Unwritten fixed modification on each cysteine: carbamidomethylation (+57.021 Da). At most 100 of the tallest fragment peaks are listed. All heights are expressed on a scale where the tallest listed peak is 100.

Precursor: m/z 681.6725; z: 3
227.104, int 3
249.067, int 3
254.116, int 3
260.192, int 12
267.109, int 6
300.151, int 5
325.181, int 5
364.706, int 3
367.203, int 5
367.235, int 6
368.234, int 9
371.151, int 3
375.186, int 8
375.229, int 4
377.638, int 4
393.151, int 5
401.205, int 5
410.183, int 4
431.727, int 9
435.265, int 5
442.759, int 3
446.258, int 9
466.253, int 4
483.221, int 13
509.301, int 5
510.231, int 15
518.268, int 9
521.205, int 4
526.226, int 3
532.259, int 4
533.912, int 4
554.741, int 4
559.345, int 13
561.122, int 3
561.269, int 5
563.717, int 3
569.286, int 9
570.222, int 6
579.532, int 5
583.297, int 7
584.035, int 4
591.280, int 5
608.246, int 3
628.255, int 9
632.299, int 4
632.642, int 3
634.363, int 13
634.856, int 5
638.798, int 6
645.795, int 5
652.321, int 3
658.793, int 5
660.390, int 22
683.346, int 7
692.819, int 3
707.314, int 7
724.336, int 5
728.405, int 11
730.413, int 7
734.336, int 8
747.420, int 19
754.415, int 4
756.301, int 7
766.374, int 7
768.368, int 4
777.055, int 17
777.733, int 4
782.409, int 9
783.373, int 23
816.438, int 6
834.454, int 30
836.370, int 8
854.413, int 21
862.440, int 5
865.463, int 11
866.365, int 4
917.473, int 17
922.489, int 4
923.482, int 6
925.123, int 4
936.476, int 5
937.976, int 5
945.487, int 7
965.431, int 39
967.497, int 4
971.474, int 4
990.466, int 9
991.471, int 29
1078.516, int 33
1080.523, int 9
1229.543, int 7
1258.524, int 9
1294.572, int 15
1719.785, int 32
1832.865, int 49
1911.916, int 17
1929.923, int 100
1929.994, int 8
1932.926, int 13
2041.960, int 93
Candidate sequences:
1. LPLNASHETDMSSTIADLK (prob. 99%)
PTMs: none
Elemental formula: C86H143N23O32S
Calculated mass: 2041.9990 Da
Precursor error: -1.6 ppm
Explained intensity: 38%
Cleavages seen: 16 of 18
Protein match: Probable cytosol aminopeptidase (pepA, A0A0H3C759)
Organism: Caulobacter vibrioides
Residues the ladder does not order: N4-A5, L18-K19
Peak identities:
y2+: 260.19
b7++: 367.20
y3+: 375.23
int. TIAD: 401.21
b8++: 431.73
y4+: 446.26
b5+: 509.30
y10-NH3++: 532.26
y5+: 559.35
y11++: 591.28
y6+: 660.39
y13++: 724.34
y7+: 747.42
y8-H2O+: 816.44
y8+: 834.45
b8+: 862.44
b9-H2O+: 945.49
b10+: 1078.52
y10+: 1080.52
y16+: 1719.79
y17+: 1832.87
y18-H2O+: 1911.92
y18+: 1929.92

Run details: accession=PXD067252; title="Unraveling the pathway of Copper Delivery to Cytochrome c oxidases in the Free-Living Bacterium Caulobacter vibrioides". This sample is of Caulobacter vibrioides NA1000 origin. Recorded for this sample: strain: NA1000; material: whole cells. Proteins were digested with trypsin. Instrument used: timsTOF Pro.